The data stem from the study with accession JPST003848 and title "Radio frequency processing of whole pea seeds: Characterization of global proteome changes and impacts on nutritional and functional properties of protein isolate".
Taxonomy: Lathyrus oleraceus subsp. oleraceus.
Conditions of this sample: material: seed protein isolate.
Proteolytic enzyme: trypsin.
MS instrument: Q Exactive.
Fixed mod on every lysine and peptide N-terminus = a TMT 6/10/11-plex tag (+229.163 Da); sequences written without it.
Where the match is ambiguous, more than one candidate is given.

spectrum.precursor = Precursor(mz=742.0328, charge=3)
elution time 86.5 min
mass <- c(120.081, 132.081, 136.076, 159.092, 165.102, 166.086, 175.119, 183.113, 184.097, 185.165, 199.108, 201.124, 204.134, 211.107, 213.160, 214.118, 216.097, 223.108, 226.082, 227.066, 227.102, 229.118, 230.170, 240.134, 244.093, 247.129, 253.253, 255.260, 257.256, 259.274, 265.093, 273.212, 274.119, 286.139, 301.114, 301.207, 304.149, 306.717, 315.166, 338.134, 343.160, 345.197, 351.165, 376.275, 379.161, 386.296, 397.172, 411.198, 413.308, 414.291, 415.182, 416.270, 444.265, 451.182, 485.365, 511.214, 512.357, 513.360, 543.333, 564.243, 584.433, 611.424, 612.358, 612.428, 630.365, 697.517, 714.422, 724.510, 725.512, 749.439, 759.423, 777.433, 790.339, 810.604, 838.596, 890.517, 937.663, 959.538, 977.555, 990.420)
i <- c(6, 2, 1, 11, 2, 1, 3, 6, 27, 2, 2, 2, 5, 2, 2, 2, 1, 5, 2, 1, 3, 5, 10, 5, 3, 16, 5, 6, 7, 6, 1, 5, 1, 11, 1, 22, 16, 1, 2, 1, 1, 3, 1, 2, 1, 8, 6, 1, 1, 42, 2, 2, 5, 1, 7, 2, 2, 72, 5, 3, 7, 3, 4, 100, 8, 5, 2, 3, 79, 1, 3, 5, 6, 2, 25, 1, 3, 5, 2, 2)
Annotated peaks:
m/z 175.119: y1 +R
m/z 564.243: y4 +MEE
m/z 790.339: y6 +PE
m/z 990.420: y8 +AE
m/z 345.197: b1 +D
m/z 444.265: b2 +V
m/z 543.333: b3 +V
m/z 630.365: b4 +S
m/z 777.433: b5 +F
m/z 890.517: b6 +L
m/z 977.555: b7 +S
m/z 612.358: b4-H2O
m/z 759.423: b5-H2O
m/z 959.538: b7-H2O
m/z 416.270: a2
m/z 749.439: a5
m/z 120.081: imm(F)
m/z 159.092: imm(W)
m/z 230.170: whole tag
Leading candidate: DVVSFLSWAAEPEMEER - highly likely, 90%
Precursor error: +2.0 ppm; Matched intensity: 13%; Cleavages seen: 11 of 16; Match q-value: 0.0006